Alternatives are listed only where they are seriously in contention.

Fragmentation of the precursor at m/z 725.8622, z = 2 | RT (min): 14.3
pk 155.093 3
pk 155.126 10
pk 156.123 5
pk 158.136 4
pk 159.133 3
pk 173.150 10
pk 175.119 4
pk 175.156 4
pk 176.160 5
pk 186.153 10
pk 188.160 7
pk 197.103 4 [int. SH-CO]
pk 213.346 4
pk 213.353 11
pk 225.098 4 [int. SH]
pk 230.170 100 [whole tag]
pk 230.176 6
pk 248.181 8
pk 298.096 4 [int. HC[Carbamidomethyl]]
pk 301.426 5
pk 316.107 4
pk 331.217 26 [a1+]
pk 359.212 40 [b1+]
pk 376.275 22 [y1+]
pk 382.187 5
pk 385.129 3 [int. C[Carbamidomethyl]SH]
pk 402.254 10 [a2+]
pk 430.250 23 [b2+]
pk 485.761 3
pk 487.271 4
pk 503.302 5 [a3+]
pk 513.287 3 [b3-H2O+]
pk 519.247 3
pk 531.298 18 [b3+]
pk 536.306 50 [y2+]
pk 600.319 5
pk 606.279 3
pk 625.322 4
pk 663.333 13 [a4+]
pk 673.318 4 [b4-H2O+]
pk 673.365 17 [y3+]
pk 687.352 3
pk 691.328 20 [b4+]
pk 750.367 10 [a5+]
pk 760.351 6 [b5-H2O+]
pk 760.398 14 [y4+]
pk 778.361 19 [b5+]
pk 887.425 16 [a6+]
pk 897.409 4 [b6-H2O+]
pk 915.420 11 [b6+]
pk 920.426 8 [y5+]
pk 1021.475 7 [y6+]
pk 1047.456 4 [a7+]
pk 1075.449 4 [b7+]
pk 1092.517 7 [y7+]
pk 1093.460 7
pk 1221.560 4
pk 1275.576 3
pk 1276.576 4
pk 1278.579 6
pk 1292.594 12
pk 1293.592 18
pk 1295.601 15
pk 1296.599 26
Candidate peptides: {"[TMT6plex]-EATC[Carbamidomethyl]SHC[Carbamidomethyl]K[TMT6plex]": "very high, 99%"}
Matched intensity: 68%; Bond coverage: 7 of 7; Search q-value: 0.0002; Order not shown by the fragments: none

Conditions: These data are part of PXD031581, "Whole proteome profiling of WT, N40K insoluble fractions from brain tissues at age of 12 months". Taxonomy: Mus musculus. Sample details: run type: fraction series; material: hippocampus; time: 12 months of age; extract: RIPA-insoluble fraction (8 M urea, 2% SDS); tmt mix: wild type and N40K transgenic; fraction: 30. The proteins were cleaved with trypsin. Spectra were recorded on Q Exactive HF using HCD fragmentation.